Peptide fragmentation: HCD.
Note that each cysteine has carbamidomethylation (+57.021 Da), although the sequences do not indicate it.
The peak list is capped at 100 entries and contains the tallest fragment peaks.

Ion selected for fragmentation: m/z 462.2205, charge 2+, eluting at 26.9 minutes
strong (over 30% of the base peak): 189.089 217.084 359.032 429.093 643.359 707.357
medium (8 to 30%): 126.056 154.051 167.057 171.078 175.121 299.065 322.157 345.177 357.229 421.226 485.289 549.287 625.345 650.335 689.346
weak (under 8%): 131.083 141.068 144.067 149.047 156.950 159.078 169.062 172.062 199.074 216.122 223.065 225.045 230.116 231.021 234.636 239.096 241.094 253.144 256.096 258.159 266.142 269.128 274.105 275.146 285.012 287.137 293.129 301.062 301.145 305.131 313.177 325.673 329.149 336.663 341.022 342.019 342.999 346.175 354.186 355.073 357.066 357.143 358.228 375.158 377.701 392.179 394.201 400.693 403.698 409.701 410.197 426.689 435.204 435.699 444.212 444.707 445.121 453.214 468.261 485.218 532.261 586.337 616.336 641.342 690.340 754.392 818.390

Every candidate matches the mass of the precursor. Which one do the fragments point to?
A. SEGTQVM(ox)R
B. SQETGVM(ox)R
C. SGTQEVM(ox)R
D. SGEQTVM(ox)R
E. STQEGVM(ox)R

A fits best.

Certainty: 99%
Annotated peaks: y1 +R 175.12 | y2 +M(ox) 322.16 | y3 +V 421.23 | y4 +Q 549.29 | y4++ 275.15 | y5 +T 650.34 | y5++ 325.67 | y6 +G 707.36 | y6++ 354.19 | b2 +SE 217.08 | b3 +G 274.11 | b4 +T 375.16 | y2-CH4SO 258.16 | y2-NH3 305.13 | y3-CH4SO 357.23 | y4-CH4SO 485.29 | y4-NH3 532.26 | y5-CH4SO 586.34 | y6-CH4SO 643.36 | y6-H2O 689.35 | y6-H2O++ 345.18 | y7-H2O 818.39 | y7-H2O++ 409.70 | b2-H2O 199.07 | b3-H2O 256.10 | b4-H2O 357.14 | a2 189.09 | precursor-H2O++ 453.21 | internal GT-CO 131.08 | internal GT-H2O 141.07 | internal GT 159.08 | internal TQ 230.12 | internal GTQ-H2O 269.13 | internal GTQ 287.14